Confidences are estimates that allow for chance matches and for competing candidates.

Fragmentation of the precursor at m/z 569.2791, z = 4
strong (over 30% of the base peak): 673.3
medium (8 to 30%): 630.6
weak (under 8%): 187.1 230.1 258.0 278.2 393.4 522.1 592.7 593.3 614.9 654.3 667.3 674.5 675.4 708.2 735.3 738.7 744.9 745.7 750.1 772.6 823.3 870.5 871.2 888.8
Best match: AWGAIMTEADKVSELHQEMK - 99%
Modified residues: none
Formula: C98H156N26O32S2
Calculated monoisotopic mass: 2273.0820 Da
Backbone bonds with an ion: 8 of 19
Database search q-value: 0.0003
Order taken from the database: G3-A4, T7-D10, K11-H16, Q17-E18, M19-K20
Peak identities: 278.2 (y2), 614.9 (y10²⁺), 823.3 (y14²⁺), 888.8 (y15²⁺), 592.7 (y15³⁺), 630.6 (y16³⁺), 673.3 (y18³⁺), 735.3 (y19³⁺), 258.0 (b2), 870.5 (b16²⁺), 230.1 (a2)

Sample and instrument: The sample material stems from Bos taurus. The sample: material: brain cortex; health: healthy; treatment: aged (16-24 years). The protein sample was treated with trypsin for digestion. Which instrument and fragmentation? LTQ Orbitrap and CID. Fragment masses are of low resolution, good to about 0.5 m/z.